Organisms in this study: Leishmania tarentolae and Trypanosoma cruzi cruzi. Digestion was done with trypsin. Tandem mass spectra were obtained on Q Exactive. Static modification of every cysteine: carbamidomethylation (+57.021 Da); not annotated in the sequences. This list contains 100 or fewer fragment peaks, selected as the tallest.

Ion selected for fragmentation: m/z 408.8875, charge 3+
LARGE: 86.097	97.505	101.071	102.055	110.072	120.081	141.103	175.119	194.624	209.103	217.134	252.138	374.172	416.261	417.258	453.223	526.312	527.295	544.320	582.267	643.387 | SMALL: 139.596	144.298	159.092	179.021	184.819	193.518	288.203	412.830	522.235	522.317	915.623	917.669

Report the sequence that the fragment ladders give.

Precursor m/z = 408.8875, charge = 3+, neutral mass = 1223.641 Da.

Here is the y series, read from the C-terminus and starting from water plus a proton (19.018):
y1 175.119: +156.101 = R
y2 288.203: +113.084 = L/I
y3 416.261: +128.058 = Q
y4 544.320: +128.059 = Q
y5 643.387: +99.067 = V
The whole peptide (MH+) lies 581.26 above the last y ion, matching an open gap

We read the b series from the N-terminus, starting from a proton (1.007):
b2 209.103: +208.096 = a gap (could be A + H, in either order)
b4 453.223: +244.120 = a gap (could be F + P, or L/I + M, in either order)
b5 582.267: +129.044 = E

These steps get as far as (208.096 Da)(244.120 Da)EVQQLR, leaving the gaps open. Mass does not tell L from I, so L stands for either.

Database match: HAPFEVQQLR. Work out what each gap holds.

Gap 208.096 -> HA (208.096)
Gap 244.120 -> PF (244.121)
Whole peptide: calculated 1223.641 Da, measured 1223.641.

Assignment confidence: very strong
Assigned peaks:
y1: 175.119
y2: 288.203
y3: 416.261
y4: 544.320
y5: 643.387
b2: 209.103
b4: 453.223
b5: 582.267
y4-18: 526.312
y4-17: 527.295
internal PFE: 374.172
L/I immonium: 86.097
Q immonium: 101.071
E immonium: 102.055
H immonium: 110.072
F immonium: 120.081